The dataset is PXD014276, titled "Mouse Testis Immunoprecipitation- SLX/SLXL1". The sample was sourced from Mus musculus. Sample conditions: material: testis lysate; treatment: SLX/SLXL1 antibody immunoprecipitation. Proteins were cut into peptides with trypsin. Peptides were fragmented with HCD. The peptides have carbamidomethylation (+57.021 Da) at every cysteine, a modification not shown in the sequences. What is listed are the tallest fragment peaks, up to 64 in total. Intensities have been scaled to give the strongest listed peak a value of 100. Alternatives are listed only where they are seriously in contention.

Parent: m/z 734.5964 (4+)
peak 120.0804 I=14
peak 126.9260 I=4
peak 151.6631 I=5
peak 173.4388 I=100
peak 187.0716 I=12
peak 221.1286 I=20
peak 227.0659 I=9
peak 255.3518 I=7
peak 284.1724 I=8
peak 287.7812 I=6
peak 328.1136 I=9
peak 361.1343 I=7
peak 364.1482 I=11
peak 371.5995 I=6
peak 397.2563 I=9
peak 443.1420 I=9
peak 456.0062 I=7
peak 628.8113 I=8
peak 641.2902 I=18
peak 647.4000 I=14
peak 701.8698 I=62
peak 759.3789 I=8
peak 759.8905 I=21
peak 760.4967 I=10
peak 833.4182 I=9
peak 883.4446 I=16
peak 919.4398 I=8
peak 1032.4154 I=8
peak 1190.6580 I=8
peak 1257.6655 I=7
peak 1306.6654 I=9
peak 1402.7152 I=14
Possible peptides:
* EDGEGPEATNAVTFDPDDDSIIHLLHK (very likely)
Elemental formula: C126H191N33O48; Calculated mass: 2934.3519 Da; Mass error: +1.6 ppm; Bond coverage: 7 of 26; Species: Mus musculus; Observed mass: 2934.356 Da; Order not fixed by the main ion series: E1-V12, T13-F14, P16-D17, D18-I22, H23-L24, H26-K27
Explained peaks: 120.0804: immonium F; 227.0659: b2-H2O; 284.1724: y2; 328.1136: DPD internal; 364.1482: TFD internal; 397.2563: y3; 443.1420: DPDD internal; 647.4000: y5; 701.8698: y12++; 759.3789: y13++; 883.4446: y15++; 1190.6580: y10